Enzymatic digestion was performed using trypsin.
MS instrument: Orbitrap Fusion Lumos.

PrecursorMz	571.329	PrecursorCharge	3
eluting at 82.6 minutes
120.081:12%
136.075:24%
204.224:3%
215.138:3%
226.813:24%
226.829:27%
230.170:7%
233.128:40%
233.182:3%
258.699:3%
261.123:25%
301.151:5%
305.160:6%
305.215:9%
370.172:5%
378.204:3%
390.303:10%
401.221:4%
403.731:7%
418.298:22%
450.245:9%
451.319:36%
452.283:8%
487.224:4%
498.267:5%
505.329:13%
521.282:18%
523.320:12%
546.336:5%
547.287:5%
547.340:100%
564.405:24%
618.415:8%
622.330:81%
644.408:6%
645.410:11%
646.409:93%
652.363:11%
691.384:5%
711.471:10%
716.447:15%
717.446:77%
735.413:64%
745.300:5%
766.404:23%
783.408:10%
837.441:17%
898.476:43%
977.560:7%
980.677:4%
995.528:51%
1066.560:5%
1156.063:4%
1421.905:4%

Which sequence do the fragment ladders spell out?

For the precursor at m/z 571.329 in charge state 3+, the neutral mass is 1710.965 Da.

Beginning at water plus a proton (19.018), read the y ions from the C-terminus:
y ion 450.245: +431.227 = residues left unassigned
y ion 521.282: +71.037 = A
y ion 622.330: +101.048 = T
y ion 735.413: +113.083 = L/I
y ion 898.476: +163.063 = Y
y ion 995.528: +97.052 = P
y ion 1066.560: +71.032 = A
Intact peptide (MH+) less the final y ion: 645.41 = residues left unassigned

The b ions, taken from the N-terminus, build up from a proton (1.007):
b1 418.298: +417.291 = L/I with the terminal +304.21
b2 547.340: +129.042 = E
b3 646.409: +99.069 = V
b4 717.446: +71.037 = A
b6 977.560: +260.114 = a gap that fits L/I + M(+15.99), or P + Y (order open)

Sequence with mass gaps: [TMTpro]-LEVAPYLTA{431.227}. Read L as L or I.

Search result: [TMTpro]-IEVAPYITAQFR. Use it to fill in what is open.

Gap 431.227 -> QFR (431.228)
The peptide's calculated mass is 1710.963 Da.

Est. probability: 0.99
Peaks accounted for:
120.081	F immonium
136.075	Y immonium
215.138	IT internal
233.128	PY-CO internal
261.123	PY internal
301.151	TAQ internal
305.160	y2-NH3
305.215	cleaved tag
378.204	YIT internal
390.303	a1
418.298	b1
450.245	y3
498.267	y8++
521.282	y4
547.340	b2
618.415	a3
622.330	y5
646.409	b3
717.446	b4
735.413	y6
898.476	y7
977.560	b6
995.528	y8
1066.560	y9